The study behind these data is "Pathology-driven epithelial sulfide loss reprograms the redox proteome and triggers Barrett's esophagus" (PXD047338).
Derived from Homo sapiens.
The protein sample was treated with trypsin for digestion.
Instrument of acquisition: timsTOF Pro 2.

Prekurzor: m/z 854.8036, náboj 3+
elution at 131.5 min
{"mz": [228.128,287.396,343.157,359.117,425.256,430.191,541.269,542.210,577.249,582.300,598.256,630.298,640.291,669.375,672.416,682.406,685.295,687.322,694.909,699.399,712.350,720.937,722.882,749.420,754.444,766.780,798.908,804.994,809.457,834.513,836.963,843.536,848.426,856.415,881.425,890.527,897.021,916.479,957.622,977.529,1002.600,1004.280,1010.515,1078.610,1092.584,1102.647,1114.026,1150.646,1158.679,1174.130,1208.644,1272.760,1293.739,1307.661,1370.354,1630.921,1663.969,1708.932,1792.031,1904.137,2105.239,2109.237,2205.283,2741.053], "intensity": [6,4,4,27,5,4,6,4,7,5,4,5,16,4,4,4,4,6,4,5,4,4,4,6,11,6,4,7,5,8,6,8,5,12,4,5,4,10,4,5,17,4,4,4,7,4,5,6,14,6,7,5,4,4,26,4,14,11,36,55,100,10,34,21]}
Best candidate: DDQVTVIGAGVTLHEALAAAELLKK
P(correct): 90%
Elemental formula: C113H192N30O37
Bonds covered: 9 of 24
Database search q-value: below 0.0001
Protein: Transketolase (TKT, P29401)
Location: 500-524
Taxon: Homo sapiens
Observed mass: 2561.389 Da
Residues whose order the peaks leave open: D1-Q3, V6-I7, G8-A9, G10-V11, T12-L13, H14-L17, A18-K24
Fragment assignments: [(843.536, "y8"), (1293.739, "y12"), (754.444, "y14^2+"), (1663.969, "y16"), (1792.031, "y18"), (1002.600, "y20^2+"), (2105.239, "y21"), (1102.647, "y22^2+"), (359.117, "b3"), (1208.644, "b24^2+"), (694.909, "y13-18^2+"), (542.210, "b5-17"), (640.291, "b6-18"), (881.425, "b9-18")]